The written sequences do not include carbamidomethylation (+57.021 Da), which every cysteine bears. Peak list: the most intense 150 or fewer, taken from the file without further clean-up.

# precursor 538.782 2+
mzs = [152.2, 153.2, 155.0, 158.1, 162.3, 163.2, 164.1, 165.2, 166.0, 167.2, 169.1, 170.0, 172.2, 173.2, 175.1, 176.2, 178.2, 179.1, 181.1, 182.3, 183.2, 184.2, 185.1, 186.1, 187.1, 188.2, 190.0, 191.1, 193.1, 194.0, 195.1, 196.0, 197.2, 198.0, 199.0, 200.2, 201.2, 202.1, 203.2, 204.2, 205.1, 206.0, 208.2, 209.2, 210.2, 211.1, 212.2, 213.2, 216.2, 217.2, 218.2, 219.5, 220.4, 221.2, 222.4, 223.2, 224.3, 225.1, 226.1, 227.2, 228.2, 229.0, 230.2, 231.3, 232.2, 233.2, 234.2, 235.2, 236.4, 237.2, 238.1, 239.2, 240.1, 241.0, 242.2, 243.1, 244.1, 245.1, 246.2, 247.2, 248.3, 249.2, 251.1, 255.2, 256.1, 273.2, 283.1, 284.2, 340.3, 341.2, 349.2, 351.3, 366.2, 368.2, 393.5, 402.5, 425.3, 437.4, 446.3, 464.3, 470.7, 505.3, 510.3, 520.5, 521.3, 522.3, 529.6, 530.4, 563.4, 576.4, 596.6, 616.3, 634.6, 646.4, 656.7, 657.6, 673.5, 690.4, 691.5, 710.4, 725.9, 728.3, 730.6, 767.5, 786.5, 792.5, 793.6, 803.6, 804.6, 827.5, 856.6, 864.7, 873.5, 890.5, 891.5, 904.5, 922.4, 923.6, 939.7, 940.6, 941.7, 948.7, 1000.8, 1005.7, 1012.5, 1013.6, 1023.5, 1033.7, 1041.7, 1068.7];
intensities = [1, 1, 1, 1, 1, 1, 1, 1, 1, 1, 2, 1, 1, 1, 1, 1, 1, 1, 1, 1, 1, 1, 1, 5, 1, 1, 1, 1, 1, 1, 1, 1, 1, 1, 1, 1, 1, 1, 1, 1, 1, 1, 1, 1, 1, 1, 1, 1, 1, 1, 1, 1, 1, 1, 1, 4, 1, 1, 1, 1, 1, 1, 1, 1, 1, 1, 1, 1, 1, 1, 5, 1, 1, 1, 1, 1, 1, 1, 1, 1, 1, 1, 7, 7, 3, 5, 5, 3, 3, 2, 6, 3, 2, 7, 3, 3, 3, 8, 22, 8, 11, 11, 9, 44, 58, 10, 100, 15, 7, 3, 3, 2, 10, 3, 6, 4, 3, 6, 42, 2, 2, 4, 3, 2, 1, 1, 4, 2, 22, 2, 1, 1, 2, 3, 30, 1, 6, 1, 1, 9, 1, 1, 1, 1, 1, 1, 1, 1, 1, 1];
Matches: {"GQSLGAVDGHK[+8.0142]": "99%"}
Chemical formula: C38[13C]6H73N13[15N]2O16 | Share of listed intensity explained: 50% | Cleavages seen: 9 of 10 | Taxon: Staphylococcus aureus | Observed mass: 1075.549 Da | Order taken from the database: G9-H10
Fragment annotation: 169.1 is b2-NH3; 186.1 is b2; 255.2 is b3-H2O; 273.2 is b3; 349.2 is y3; 368.2 is b4-H2O; 425.3 is b5-H2O; 437.4 is y9-H2O++; 446.3 is y4-H2O or y9++; 464.3 is y4; 510.3 is y10++; 529.6 is p-H2O++; 563.4 is y5; 634.6 is y6; 691.5 is y7; 804.6 is y8; 873.5 is y9-H2O; 891.5 is y9; 922.4 is b10; 923.6 is b10 isotope

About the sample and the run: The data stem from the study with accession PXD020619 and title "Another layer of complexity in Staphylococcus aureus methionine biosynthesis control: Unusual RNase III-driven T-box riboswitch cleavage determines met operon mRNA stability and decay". Species: Staphylococcus aureus subsp. aureus str. Newman. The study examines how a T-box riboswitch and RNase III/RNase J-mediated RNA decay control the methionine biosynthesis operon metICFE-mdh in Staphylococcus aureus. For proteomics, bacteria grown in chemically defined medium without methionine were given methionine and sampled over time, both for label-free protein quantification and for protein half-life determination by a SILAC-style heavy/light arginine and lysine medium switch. Protein digestion was performed with trypsin. Expect fragment mass errors of up to 0.5 m/z.